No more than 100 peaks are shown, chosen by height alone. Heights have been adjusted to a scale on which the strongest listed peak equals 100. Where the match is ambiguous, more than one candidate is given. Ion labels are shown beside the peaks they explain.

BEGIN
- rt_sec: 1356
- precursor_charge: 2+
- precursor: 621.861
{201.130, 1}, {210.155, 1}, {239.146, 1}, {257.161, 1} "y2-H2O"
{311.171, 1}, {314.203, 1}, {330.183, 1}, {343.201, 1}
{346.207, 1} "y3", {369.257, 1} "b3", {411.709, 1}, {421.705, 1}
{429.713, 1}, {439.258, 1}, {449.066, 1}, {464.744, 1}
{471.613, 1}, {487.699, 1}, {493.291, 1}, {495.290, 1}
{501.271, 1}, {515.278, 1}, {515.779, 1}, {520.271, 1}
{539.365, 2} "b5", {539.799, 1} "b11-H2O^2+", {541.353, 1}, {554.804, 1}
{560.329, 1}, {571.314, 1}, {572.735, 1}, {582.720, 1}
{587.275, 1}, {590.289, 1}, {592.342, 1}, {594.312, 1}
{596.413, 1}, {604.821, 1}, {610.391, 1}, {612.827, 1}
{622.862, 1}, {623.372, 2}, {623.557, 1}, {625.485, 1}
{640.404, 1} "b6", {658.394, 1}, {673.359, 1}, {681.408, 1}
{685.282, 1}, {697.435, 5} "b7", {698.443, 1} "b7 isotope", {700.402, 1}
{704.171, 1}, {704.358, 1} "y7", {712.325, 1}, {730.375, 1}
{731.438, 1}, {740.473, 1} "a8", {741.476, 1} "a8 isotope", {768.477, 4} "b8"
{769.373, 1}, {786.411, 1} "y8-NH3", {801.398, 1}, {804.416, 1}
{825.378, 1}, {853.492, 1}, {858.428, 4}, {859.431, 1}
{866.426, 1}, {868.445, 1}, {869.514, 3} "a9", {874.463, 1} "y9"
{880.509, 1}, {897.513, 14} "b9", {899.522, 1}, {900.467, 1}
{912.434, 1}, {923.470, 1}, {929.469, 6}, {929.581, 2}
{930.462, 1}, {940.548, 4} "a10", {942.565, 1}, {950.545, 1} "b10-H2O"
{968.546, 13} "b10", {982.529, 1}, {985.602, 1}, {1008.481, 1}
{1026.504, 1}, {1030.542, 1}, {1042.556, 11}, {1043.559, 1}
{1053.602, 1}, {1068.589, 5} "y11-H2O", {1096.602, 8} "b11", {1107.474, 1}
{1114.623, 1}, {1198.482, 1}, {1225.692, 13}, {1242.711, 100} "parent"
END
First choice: RIVAVTGAEAQK, confident, 99%
PTMs: none | Chemical formula: C53H95N17O17 | Neutral mass: 1241.707 Da

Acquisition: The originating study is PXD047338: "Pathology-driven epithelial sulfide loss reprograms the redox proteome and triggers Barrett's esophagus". This sample is of Homo sapiens origin. The sample: material: esophageal biopsy. Proteins were subjected to digestion with trypsin. These spectra were measured on timsTOF Pro 2.